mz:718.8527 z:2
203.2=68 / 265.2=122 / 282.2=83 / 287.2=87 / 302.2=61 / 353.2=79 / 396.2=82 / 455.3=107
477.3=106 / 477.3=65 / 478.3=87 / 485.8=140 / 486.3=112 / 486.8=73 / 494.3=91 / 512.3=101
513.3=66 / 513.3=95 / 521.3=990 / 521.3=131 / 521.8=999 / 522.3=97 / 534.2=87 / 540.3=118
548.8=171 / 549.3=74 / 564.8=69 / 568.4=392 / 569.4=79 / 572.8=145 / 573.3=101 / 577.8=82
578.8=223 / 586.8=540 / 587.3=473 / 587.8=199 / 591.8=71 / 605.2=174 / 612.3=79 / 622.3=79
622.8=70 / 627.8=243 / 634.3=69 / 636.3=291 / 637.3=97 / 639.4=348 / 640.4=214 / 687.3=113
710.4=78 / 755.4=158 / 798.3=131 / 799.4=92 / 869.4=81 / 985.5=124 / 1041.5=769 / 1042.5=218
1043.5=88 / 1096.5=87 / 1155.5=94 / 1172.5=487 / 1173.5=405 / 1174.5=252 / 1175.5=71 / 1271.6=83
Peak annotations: 521.3 -> b11^2, 1041.5 -> b11, 586.8 -> b12^2, 1172.5 -> b12, 1173.5 -> b12 13C, 568.4 -> b6, 639.4 -> b7, 636.3 -> b13^2, 1042.5 -> b11 13C, 485.8 -> b10^2, 798.3 -> y7, 265.2 -> y2, 540.3 -> a6, 455.3 -> b5, 1155.5 -> b12-NH3, 287.2 -> b3, 1271.6 -> b13, 396.2 -> y3, 869.4 -> y8, 569.4 -> b6 13C, 622.3 -> b7-NH3
Candidates, best first:
1. KSAPALAC[+57.0215]GNAMVF	near certain
Theoretical neutral mass: 1435.6952 Da
Error: -3.0 ppm
Organism: Homo sapiens
Precursor neutral mass: 1435.691 Da
Residues the ladder does not order: K1-A3, P4-A5, C8-N10

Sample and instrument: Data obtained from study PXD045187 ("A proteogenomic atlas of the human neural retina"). The sample derives from Homo sapiens. Recorded for this sample: material: neural retina; clinical group: healthy (no visual impairment). Digested with chymotrypsin. Note that the instrument was timsTOF Pro 2. Low-resolution MS/MS; allow 0.5 m/z on fragment masses.